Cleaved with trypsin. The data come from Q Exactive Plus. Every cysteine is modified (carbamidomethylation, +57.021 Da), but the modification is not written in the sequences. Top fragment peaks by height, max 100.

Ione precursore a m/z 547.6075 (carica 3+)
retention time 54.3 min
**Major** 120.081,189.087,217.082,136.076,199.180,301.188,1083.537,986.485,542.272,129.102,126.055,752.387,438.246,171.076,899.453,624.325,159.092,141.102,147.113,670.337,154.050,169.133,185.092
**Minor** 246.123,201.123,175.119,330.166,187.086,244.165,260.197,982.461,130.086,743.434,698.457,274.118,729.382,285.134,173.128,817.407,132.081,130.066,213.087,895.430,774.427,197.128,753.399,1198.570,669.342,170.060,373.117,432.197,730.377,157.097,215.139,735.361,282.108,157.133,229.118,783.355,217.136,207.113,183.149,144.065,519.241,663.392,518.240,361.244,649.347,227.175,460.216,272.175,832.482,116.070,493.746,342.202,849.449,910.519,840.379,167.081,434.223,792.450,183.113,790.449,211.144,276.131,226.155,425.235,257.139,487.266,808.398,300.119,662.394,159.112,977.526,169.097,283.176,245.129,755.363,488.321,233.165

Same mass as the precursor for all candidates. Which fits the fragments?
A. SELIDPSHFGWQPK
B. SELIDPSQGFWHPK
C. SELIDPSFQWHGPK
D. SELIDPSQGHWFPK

Select C (SELIDPSFQWHGPK).

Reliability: 99%
Ions assigned:
* 147.113 = y1
* 244.165 = y2
* 301.188 = y3
* 438.246 = y4
* 624.325 = y5
* 752.387 = y6
* 899.453 = y7
* 986.485 = y8
* 493.746 = y8^2
* 1083.537 = y9
* 542.272 = y9^2
* 1198.570 = y10
* 217.082 = b2
* 330.166 = b3
* 129.102 = y1-18
* 130.086 = y1-17
* 226.155 = y2-18
* 283.176 = y3-18
* 735.361 = y6-17
* 425.235 = b4-18
* 189.087 = a2
* 157.097 = internal PS-28
* 167.081 = internal PS-18
* 185.092 = internal PS
* 199.180 = internal LI-28
* 201.123 = internal ID-28
* 213.087 = internal DP
* 227.175 = internal LI
* 229.118 = internal ID
* 282.108 = internal DPS-18
* 300.119 = internal DPS
* 342.202 = internal LID
* 460.216 = internal PSFQ
* 783.355 = internal PSFQWH
* 120.081 = Imm-F
* 159.092 = Imm-W